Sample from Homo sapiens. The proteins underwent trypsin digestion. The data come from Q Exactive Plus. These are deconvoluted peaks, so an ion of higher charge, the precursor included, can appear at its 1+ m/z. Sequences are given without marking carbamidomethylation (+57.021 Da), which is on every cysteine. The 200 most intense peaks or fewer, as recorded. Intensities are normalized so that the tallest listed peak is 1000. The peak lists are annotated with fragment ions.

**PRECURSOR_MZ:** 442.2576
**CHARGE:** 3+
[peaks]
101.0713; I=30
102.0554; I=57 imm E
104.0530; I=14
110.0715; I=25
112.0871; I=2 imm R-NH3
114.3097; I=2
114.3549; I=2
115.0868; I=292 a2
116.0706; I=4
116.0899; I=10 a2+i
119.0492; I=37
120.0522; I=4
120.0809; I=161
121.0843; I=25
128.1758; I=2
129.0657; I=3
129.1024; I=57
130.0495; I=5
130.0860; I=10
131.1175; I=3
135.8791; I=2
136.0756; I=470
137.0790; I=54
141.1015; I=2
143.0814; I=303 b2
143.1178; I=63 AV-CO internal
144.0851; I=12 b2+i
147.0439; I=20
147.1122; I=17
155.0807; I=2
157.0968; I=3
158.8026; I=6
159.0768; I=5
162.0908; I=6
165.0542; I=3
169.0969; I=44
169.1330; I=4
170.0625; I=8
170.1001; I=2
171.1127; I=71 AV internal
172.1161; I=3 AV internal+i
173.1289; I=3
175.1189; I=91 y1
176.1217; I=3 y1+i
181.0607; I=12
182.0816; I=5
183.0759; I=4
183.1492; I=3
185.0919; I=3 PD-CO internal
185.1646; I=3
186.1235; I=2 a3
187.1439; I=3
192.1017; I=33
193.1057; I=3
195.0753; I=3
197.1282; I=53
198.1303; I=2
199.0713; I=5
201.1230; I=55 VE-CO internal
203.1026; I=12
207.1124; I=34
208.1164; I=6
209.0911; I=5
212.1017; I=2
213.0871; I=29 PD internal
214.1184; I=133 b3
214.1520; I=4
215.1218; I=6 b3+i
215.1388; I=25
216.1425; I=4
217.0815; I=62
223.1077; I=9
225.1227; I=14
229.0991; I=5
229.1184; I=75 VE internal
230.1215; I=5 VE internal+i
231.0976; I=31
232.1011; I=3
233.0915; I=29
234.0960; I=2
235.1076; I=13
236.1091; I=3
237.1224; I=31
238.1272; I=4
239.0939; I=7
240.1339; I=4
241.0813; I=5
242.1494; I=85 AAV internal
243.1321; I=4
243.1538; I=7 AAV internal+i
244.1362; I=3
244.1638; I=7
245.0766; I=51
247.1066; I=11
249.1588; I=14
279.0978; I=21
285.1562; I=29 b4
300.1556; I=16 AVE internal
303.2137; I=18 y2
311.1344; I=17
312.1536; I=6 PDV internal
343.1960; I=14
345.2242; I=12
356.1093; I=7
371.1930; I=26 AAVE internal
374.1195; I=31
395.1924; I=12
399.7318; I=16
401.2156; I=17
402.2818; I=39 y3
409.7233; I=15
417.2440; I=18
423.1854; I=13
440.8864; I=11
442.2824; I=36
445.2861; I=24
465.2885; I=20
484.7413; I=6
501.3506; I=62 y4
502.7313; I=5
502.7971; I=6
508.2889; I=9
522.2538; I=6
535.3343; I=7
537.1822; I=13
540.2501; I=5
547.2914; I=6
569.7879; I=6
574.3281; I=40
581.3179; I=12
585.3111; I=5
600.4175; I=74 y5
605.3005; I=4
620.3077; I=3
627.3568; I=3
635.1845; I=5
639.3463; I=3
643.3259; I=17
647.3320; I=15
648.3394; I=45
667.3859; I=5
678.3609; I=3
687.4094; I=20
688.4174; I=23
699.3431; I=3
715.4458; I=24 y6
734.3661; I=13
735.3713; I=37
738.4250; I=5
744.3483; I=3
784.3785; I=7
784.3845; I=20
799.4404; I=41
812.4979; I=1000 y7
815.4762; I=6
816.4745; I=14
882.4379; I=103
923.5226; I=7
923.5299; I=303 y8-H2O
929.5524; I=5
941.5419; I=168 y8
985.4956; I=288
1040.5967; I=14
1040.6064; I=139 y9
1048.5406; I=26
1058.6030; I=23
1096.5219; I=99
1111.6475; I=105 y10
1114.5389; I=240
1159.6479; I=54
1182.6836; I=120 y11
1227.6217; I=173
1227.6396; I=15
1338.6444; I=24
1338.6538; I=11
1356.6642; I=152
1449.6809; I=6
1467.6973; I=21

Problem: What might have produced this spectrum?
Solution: AAAAVEPDVVVKR - almost certain

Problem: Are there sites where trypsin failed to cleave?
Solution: 1, located after K12.

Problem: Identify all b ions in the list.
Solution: b2, b3 and b4.